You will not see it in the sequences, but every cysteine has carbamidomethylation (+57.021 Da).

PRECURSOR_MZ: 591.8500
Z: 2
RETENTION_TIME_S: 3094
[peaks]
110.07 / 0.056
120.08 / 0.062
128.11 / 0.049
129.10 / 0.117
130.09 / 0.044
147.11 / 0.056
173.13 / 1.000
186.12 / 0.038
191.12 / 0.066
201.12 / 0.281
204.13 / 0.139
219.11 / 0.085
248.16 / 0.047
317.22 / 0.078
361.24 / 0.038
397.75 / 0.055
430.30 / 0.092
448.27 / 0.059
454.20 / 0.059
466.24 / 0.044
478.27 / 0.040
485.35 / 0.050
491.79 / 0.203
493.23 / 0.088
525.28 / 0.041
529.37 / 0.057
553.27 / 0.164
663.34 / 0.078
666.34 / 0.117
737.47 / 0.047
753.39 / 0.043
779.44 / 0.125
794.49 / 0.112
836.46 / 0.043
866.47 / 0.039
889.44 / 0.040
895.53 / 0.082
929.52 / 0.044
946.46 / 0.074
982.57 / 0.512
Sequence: TVSTGAHVLLGK (confidence 90%)
Mods: none | Mass error: +7.3 ppm | Share of listed intensity explained: 70% | Backbone bonds with an ion: 9 of 11 | Protein match: Glucokinase regulatory protein (GCKR, Q14397) | Residues: 488-499 | Precursor neutral mass: 1181.685 Da
Peak labels: y_1 +K at 147.11 | y_2 +G at 204.13 | y_3 +L at 317.22 | y_4 +L at 430.30 | y_5 +V at 529.37 | y_7 +AH at 737.47 | y_8 +G at 794.49 | y_8^2 at 397.75 | y_9 +T at 895.53 | y_9^2 at 448.27 | y_10 +S at 982.57 | y_10^2 at 491.79 | b_2 +TV at 201.12 | b_8 at 753.39 | b_9 +L at 866.47 | y_1-H2O at 129.10 | y_1-NH3 at 130.09 | y_2-H2O at 186.12 | a_2 at 173.13 | imm(H) at 110.07
Probably mixed in: AFVLNPAIGPEGLSGSSR, 3+, precursor 591.32. Ions: b_2 at 219.11 | y_5 at 493.23 | y_7 at 663.34 | y_9 at 889.44 | y_10 at 946.46

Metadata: Sample source (organism): Homo sapiens. MS/MS fragmentation: HCD.